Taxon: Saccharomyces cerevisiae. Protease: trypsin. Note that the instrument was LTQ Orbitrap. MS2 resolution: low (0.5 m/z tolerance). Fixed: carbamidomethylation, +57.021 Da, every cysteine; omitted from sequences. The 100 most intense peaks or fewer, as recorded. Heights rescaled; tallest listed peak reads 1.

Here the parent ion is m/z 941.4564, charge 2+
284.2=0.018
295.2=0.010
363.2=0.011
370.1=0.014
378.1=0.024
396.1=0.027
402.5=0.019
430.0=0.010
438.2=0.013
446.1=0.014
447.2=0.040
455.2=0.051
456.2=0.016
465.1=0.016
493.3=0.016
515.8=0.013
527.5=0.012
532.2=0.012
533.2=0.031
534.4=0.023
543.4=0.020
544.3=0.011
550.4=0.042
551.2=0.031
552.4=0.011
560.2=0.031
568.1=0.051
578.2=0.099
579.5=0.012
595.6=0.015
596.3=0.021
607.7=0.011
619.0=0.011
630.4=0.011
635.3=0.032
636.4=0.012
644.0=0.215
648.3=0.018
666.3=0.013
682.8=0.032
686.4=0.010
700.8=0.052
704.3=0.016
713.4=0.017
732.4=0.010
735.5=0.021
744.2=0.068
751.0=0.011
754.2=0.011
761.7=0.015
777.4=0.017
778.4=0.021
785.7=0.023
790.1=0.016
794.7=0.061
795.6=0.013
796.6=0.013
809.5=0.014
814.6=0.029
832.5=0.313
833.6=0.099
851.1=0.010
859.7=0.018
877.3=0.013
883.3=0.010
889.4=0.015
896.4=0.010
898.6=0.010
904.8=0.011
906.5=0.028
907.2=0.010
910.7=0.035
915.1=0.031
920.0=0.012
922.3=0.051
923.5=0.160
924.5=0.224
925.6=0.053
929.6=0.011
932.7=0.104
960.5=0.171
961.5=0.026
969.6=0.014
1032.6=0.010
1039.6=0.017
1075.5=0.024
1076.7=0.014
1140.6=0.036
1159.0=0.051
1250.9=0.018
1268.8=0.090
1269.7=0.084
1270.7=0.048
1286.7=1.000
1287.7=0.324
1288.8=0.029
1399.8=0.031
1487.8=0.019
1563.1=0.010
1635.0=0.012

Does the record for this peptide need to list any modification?
No modification to report.

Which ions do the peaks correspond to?
b3-H2O = 378.1; b3 = 396.1; y4 = 447.2; a4 = 455.2; b5-H2O = 578.2; b5 = 596.3; y13 2+ = 644.0; y8 = 735.5; y15 2+ = 744.2; y16 2+ = 794.7; y9-H2O = 814.6; y9 = 832.5; y9 M+1 = 833.6; b8 = 922.3; prec-H2O 2+ = 932.7; y10 = 960.5; y10 M+1 = 961.5; y11 = 1075.5; y11 M+1 = 1076.7; y13 = 1286.7; y13 M+1 = 1287.7; y14 = 1399.8

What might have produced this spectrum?
MYTSIPNDKPGGSSQATK (prob. 0.99)

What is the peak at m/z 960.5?
m/z 960.5 is labelled y10, which refers to the last 10 residues (KPGGSSQATK), charge 1+.